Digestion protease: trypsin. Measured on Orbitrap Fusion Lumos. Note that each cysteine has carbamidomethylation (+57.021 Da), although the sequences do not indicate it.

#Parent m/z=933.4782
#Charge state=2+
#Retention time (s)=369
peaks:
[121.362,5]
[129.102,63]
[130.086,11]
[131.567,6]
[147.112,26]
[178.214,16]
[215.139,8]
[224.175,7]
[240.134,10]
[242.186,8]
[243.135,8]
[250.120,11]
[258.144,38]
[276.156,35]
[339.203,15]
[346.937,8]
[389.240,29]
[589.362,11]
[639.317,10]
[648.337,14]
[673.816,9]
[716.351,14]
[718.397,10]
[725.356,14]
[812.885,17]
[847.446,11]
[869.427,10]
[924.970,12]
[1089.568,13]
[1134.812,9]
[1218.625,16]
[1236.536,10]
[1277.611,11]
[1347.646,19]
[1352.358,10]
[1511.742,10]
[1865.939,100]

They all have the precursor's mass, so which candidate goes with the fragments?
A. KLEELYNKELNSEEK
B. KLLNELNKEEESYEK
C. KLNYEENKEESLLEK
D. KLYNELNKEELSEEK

Chosen: C (KLNYEENKEESLLEK). Compare the matched b and y ions: 5 for A, 5 for B, 14 for C and 8 for D.

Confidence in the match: confident, 99%
Identified fragments: 129.102 = y1-H2O | 130.086 = y1-NH3 | 147.112 = y1 | 215.139 = internal-LE-CO | 224.175 = b2-H2O | 242.186 = b2 | 243.135 = internal-LE | 258.144 = y2-H2O | 276.156 = y2 | 339.203 = b3-NH3 | 389.240 = y3 | 589.362 = y5 | 648.337 = b5 | 673.816 = b11-H2O 2+ | 718.397 = y6 | 812.885 = y13 2+ | 847.446 = y7 | 869.427 = y14 2+ | 924.970 = p-NH3 2+ | 1089.568 = y9 | 1218.625 = y10 | 1277.611 = b10 | 1347.646 = y11 | 1865.939 = p